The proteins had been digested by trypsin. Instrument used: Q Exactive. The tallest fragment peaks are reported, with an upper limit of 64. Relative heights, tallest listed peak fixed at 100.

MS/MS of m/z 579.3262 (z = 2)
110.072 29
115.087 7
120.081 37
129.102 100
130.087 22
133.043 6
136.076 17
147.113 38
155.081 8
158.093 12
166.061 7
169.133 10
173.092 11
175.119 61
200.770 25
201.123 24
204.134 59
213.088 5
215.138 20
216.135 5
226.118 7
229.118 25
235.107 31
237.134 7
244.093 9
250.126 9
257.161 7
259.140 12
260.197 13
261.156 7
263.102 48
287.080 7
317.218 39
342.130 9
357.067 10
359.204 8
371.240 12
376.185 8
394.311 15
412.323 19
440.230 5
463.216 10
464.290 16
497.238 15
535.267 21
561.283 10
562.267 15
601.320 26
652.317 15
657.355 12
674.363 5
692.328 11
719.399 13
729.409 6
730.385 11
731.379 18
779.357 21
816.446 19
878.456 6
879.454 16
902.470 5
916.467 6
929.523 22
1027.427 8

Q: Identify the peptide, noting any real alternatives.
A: VELSKPDELK, high

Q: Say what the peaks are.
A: 129.102 y_1-H2O, 147.113 y_1, 601.320 y_5, 229.118 b_2, 201.123 a_2, 130.087 y_1-NH3, 929.523 y_8, 816.446 y_7, 260.197 y_2, 729.409 y_6